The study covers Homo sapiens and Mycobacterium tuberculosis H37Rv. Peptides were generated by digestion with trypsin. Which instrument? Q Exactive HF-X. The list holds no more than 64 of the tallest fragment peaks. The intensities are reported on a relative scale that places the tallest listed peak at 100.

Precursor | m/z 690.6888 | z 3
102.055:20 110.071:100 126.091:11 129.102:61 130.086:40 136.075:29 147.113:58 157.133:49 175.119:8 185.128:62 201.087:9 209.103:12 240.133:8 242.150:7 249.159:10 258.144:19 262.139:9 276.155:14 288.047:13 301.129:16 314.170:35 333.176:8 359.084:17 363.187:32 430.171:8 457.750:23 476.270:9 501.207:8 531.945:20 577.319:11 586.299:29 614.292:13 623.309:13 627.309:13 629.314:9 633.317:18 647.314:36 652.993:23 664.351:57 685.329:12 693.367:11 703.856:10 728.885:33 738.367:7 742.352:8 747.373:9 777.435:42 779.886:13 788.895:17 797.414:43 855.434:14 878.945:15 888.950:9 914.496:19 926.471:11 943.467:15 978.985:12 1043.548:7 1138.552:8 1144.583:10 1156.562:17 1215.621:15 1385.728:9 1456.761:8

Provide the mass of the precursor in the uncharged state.
Multiplying (m/z − 1.00728) by 3 gives a neutral mass of 2069.045 Da.

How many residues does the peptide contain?
Residue count: 18.

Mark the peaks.
y1	147.113
y2	276.155
y3	363.187
y4	476.270
y5	577.319
y6	664.351
y7	777.435
y8	914.496
y8++	457.750
y10	1144.583
y11	1215.621
y12	1385.728
y12++	693.367
y13	1456.761
y13++	728.885
y14++	797.414
y15++	878.945
y16++	943.467
y16+++	629.314
y17++	978.985
y17+++	652.993
b2	185.128
b3	314.170
b5	614.292
b6	685.329
b7	855.434
b8	926.471
b10	1156.562
b11++	647.314
b12++	703.856
b13++	747.373
y1-H2O	129.102
y1-NH3	130.086
y2-H2O	258.144
b10-H2O	1138.552
b13-H2O++	738.367
b14-H2O++	788.895
b16-H2O++	888.950
a2	157.133
a5	586.299
internal-AE	201.087
internal-HA	209.103
internal-AK(ac)	242.150
internal-YH	301.129
internal-EYH	430.171
internal-AEYH	501.207
immonium E	102.055
immonium H	110.071
immonium K(ac)-NH3	126.091
immonium Y	136.075

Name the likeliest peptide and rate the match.
LAEYHAK(ac)ATEHLSTLSEK, probability 0.90